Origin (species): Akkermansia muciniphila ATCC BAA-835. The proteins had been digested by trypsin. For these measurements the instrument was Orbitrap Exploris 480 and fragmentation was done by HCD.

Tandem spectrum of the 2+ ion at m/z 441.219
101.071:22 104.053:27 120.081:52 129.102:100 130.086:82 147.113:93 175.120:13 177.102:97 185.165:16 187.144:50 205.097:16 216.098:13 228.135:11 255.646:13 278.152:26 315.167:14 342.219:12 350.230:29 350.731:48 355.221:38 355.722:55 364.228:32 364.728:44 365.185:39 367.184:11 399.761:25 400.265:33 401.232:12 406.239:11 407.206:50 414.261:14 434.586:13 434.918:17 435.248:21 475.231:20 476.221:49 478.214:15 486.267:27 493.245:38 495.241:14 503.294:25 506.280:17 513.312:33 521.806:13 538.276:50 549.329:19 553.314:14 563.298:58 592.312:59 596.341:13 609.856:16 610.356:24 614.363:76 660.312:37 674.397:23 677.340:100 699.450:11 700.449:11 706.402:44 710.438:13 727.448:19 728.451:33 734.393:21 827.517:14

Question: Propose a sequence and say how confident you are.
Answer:
- GFNGVTMR (almost certain)

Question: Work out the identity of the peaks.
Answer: [(104.053, "imm. M"), (120.081, "imm. F"), (175.120, "y1"), (177.102, "a2"), (205.097, "b2"), (407.206, "y3"), (475.231, "b5"), (506.280, "y4"), (563.298, "y5"), (660.312, "y6-NH3"), (677.340, "y6")]
Likely co-fragmented peptide: TLRDKLVQSMK (3+), giving y1 147.113, y2 278.152, y3 365.185, b4 486.267, y4 493.245, y5 592.312, b5 614.363, b6 727.448